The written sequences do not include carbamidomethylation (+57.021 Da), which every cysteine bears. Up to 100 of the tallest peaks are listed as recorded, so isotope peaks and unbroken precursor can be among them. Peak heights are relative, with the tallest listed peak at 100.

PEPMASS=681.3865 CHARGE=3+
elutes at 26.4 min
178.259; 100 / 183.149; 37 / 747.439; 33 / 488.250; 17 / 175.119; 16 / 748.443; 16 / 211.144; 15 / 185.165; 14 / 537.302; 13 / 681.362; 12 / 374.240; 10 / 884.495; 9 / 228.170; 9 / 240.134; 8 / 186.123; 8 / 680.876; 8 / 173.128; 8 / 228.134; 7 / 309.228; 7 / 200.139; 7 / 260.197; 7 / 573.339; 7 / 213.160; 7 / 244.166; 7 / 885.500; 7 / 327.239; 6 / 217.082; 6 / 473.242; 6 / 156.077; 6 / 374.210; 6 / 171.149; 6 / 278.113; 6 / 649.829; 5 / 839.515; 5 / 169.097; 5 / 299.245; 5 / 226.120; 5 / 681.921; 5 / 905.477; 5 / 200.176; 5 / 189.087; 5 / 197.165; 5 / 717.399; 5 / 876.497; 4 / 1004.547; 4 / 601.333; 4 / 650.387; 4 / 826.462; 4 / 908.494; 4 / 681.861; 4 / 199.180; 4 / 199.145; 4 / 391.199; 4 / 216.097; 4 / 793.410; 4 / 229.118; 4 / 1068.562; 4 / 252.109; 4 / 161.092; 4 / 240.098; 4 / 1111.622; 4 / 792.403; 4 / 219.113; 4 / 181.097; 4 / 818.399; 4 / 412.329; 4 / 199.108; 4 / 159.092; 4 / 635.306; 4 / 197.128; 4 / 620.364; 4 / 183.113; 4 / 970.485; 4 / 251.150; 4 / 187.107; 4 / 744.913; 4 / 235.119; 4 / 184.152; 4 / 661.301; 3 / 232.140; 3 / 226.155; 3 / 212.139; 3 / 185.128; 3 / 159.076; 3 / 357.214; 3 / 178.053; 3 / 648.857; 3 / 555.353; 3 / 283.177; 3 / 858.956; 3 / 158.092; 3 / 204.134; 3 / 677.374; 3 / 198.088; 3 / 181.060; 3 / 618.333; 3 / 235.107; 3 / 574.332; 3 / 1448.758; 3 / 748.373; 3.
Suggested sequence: KVVLDTM[+15.9949]KNIHPIYNIK - 99%
Modifications: oxidation on M7 | Precursor error: -0.9 ppm | Bond coverage: 11 of 16 | Neutral mass: 2041.138 Da | Residues whose order the peaks leave open: K1-V2, L4-D5, T6-M7, N9-I10, I16-K17
Ions assigned: y6 (747.439), internal PIYN (488.250), y6+i (748.443), b2-NH3 (211.144), y4 (537.302), y3 (374.240), y7 (884.495), b2 (228.170), b3-H2O (309.228), y2 (260.197), y7+i (885.500), b3 (327.239), a3 (299.245), a2 (200.176), internal PIYNI (601.333), y5 (650.387), internal IYN (391.199), y13-NH3^2 (793.410), y9 (1111.622), y10^2 (620.364), b13-NH3^2 (744.913), y3-NH3 (357.214), b5 (555.353)

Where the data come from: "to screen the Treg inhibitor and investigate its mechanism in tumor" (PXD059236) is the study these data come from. Biological source: Homo sapiens. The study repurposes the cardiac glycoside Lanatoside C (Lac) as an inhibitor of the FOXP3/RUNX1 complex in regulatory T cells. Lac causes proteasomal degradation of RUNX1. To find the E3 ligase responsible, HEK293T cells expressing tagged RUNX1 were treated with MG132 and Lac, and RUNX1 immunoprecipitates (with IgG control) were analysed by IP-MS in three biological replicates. Experimental condition: strain: HEK293T expressing RUNX1-Clu-Myc; genotype: overexpression of RUNX1-Clu-Myc; treatment: MG132 then Lanatoside C; dose: MG132 5 µM; time: MG132 1 h, then Lanatoside C 6 h. The protease here was trypsin. The peptide ions were fragmented by HCD; the mass spectrometer was Orbitrap Fusion Lumos.